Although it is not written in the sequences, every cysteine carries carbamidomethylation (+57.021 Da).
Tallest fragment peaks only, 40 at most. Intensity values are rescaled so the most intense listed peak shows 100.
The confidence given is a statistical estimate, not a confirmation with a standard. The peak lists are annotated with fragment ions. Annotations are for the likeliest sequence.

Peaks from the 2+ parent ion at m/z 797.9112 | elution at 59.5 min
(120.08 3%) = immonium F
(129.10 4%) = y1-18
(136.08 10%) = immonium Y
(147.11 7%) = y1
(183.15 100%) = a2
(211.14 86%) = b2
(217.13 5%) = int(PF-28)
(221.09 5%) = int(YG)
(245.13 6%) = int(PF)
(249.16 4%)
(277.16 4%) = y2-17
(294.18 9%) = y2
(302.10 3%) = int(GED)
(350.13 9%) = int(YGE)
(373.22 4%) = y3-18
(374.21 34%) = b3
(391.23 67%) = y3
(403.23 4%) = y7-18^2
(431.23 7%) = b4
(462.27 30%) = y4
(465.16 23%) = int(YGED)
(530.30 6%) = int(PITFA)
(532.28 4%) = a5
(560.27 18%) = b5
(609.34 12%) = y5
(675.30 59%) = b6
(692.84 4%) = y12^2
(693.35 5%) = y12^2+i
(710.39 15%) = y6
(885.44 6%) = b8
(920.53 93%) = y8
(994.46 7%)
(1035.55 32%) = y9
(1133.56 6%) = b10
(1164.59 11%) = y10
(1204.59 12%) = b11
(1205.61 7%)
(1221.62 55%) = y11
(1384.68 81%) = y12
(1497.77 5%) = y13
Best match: PLYGEDPITFAPFK, confident
Calculated mass: 1593.8079 Da
Intensity explained: 98%
Source protein: Tyrosine-protein phosphatase non-receptor type 12 (PTPN12, Q05209)
Location: 148-161
Taxon: Homo sapiens
Precursor neutral mass: 1593.808 Da

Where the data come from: The sample originates from Homo sapiens. Dissociation method: HCD.